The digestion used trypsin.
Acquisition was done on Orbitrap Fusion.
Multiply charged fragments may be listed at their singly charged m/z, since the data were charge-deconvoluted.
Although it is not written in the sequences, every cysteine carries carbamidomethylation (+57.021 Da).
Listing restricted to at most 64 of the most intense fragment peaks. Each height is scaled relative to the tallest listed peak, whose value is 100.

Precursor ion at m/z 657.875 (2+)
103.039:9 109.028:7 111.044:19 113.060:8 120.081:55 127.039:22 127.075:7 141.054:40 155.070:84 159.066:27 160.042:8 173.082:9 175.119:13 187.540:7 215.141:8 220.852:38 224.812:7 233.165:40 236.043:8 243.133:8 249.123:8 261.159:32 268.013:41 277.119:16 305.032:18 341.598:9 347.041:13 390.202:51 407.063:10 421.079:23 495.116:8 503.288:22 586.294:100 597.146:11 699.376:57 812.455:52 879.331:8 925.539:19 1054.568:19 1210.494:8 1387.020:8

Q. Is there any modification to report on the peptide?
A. The answer is no.

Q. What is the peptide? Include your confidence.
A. IFELILPEANR - very strong, 99%

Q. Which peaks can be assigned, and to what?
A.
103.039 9 ?
109.028 7 ?
111.044 19 ?
113.060 8 ?
120.081 55 imm(F)
127.039 22 ?
127.075 7 ?
141.054 40 ?
155.070 84 ?
159.066 27 ?
160.042 8 ?
173.082 9 ?
175.119 13 y1
187.540 7 ?
215.141 8 ?
220.852 38 ?
224.812 7 ?
233.165 40 a2
236.043 8 ?
243.133 8 int EL
249.123 8 int FE-CO
261.159 32 b2
268.013 41 ?
277.119 16 int FE
305.032 18 ?
341.598 9 ?
347.041 13 ?
390.202 51 b3
407.063 10 ?
421.079 23 ?
495.116 8 ?
503.288 22 b4
586.294 100 y5
597.146 11 ?
699.376 57 y6
812.455 52 y7
879.331 8 ?
925.539 19 y8
1054.568 19 y9
1210.494 8 ?
1387.020 8 ?

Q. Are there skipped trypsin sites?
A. Missed cleavages: none.

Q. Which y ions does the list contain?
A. y1, y5, y6, y7, y8 and y9.

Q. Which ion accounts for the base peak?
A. m/z: 586.294 | Ion: y5 | Description: the last 5 residues (PEANR), charge 1+

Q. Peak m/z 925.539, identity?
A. m/z 925.539 is assigned as y8, that is, the last 8 residues (LILPEANR), charge 1+.